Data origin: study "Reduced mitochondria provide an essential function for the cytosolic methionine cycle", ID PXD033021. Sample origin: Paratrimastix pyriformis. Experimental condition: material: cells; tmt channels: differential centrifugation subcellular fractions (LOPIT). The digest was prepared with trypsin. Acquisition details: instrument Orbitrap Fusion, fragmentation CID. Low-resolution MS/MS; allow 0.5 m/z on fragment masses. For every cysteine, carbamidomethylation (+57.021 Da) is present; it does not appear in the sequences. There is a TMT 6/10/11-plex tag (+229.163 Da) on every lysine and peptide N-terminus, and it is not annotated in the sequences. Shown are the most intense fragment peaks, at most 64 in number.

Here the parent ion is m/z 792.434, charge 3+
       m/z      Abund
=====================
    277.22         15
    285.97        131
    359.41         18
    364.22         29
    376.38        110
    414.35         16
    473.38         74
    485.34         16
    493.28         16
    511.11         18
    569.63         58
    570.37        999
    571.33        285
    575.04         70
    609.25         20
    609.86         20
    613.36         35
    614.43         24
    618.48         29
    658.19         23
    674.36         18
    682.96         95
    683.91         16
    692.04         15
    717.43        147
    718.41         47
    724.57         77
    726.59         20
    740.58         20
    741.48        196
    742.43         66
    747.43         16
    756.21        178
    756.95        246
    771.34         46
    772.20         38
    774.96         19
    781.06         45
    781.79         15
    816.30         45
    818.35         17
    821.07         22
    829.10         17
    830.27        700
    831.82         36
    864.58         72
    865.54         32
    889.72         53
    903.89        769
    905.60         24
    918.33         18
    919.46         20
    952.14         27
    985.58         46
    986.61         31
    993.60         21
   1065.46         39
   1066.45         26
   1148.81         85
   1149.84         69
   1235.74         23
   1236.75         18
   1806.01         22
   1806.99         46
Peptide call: LAAQQPFYSFEFFPPK
Confidence: 99%
Mods: only the fixed ones | Theoretical neutral mass: 2374.2767 Da | Backbone bonds with an ion: 13 of 15 | Protein's organism: Paratrimastix pyriformis | Observed mass: 2374.280 Da
Peak identities: y3++ at 285.97, y1+ at 376.38, b2+ at 414.35, y2+ at 473.38, b3+ at 485.34, y3+ at 570.37, y3+ isotope at 571.33, b8++ at 575.04, b4+ at 613.36, b9++ at 618.48, b10-H2O++ at 682.96, y4+ at 717.43, y4+ isotope at 718.41, b5+ at 741.48, b5+ isotope at 742.43, b11++ at 756.21, b12-H2O++ at 821.07, b12++ at 830.27, y5+ at 864.58, y5+ isotope at 865.54, b13++ at 903.89, b14++ at 952.14, b7+ at 985.58, b7+ isotope at 986.61, y6+ at 993.60, b8+ at 1148.81, b8+ isotope at 1149.84, b9+ at 1235.74, b9+ isotope at 1236.75, b13+ at 1806.01